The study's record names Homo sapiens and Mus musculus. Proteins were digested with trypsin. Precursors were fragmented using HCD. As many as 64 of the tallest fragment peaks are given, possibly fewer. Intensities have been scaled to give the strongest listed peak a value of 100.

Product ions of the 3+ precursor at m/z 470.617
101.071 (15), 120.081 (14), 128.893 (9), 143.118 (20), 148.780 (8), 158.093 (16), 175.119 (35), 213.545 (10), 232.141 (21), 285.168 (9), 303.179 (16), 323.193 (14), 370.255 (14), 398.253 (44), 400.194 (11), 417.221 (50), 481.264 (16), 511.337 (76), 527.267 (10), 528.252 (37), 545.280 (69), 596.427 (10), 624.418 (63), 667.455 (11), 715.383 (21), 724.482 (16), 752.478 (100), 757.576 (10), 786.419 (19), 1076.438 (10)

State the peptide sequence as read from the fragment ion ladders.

From precursor m/z 470.617 and charge 3+, the neutral mass comes to 1408.829 Da.

y ladder, read from the C-terminal end, beginning with water plus a proton (19.018):
y1 175.119: +156.101 = R
y2 232.141: +57.022 = G
y3 303.179: +71.038 = A
y4 417.221: +114.042 = N
y5 545.280: +128.059 = Q
y7 715.383: +170.103 = a gap, perhaps A + V, or G + L/I
y8 786.419: +71.036 = A
Beyond the last y ion, up to the whole peptide (MH+): 623.42 = a stretch of undetermined residues

b ladder (N-terminus first), start = proton (1.007):
b2 285.168: +284.161 = a gap, perhaps Q + R
b3 398.253: +113.085 = L/I
b4 511.337: +113.084 = L/I
b5 624.418: +113.081 = L/I
b? 752.478: +128.060 = a gap, perhaps Q, or A + G

Joining the ladders at b 752.478 and y 715.383: 57.02 = G
Joining the ladders at b 752.478 and y 545.280: 113.09 = L/I

These singly charged ions give only part of the sequence: [284.161 Da]LLLAGLQNAGR. L stands for leucine or isoleucine, which have the same mass.

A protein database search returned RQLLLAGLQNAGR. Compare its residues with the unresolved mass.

284.161 Da is RQ, whose residues add up to 284.160.
The whole peptide comes to 1408.826 Da, against 1408.829 measured.

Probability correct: 99%
Annotation:
175.119 → y(1)
232.141 → y(2)
303.179 → y(3)
417.221 → y(4)
545.280 → y(5)
715.383 → y(7)
786.419 → y(8)
285.168 → b(2)
398.253 → b(3)
511.337 → b(4)
624.418 → b(5)
752.478 → b(7)
158.093 → y(1)-NH3
400.194 → y(4)-NH3
528.252 → y(5)-NH3
370.255 → a(3)
596.427 → a(5)
724.482 → a(7)
101.071 → imm(Q)